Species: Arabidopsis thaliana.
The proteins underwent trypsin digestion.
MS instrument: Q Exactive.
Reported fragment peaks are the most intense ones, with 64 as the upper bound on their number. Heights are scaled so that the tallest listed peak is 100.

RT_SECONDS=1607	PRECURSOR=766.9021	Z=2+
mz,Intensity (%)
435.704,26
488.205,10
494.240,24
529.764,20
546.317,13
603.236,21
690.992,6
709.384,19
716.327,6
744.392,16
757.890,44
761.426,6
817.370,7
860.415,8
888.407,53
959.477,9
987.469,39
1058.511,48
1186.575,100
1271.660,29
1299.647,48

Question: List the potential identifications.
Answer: N[Deamidated]RTDDLTAVAQISK
Conf.: very high, 98%

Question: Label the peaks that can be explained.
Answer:
435.704 → b8-H2O²⁺
488.205 → b4
494.240 → b9²⁺
529.764 → b10²⁺
546.317 → y5
603.236 → b5
709.384 → y13²⁺
716.327 → b6
757.890 → precursor-H2O²⁺
817.370 → b7
860.415 → a8
888.407 → b8
959.477 → a9
987.469 → b9
1058.511 → b10
1186.575 → b11
1271.660 → a12
1299.647 → b12

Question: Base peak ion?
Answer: At m/z 1186.575: b11, corresponding to the first 11 residues (NRTDDLTAVAQ), charge 1+.

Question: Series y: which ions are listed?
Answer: y5 and y13.

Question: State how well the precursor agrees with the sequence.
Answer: +3.6 ppm, based on a calculated m/z of 766.8994.